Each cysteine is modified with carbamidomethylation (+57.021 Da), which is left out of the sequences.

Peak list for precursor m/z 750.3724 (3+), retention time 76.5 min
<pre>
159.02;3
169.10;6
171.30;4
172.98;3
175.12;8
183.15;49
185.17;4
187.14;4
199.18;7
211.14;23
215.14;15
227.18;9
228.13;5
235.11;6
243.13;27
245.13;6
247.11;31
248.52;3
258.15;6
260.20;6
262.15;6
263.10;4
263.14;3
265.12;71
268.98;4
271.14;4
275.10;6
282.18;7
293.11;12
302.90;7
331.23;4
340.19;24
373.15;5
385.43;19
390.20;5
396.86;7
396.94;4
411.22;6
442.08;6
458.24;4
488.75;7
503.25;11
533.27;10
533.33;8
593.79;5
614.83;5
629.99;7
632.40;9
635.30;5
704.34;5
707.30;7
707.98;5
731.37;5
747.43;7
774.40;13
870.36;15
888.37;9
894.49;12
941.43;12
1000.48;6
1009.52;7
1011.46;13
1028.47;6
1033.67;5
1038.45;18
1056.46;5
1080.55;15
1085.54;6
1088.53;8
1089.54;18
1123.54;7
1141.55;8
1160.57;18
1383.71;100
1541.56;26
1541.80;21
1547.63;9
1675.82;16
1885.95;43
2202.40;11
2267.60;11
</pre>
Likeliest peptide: EYAPIEYPAIADFDVTTALK, carrying a sodium ion in place of a proton (+21.982 Da) at an undetermined site
Assignment confidence: probable, 90%
Labelled peaks:
  260.20 y2
  331.23 y3
  533.33 y5
  632.40 y6
  747.43 y7
  894.49 y8
  1009.52 y9
  1080.55 y10
  1675.82 y15
  1885.95 y17
  293.11 b2
  888.37 b7
  1056.46 b9
  275.10 b2-H2O
  707.30 b6-H2O
  870.36 b7-H2O
  1038.45 b9-H2O
  265.12 a2
  1028.47 a9
  282.18 int. API

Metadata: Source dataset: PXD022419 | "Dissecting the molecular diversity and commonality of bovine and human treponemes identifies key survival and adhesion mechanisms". Conditions of this sample: organism: Treponema phagedenis; material: cell pellet. Proteolytic enzyme: trypsin. The spectra were recorded on Q Exactive.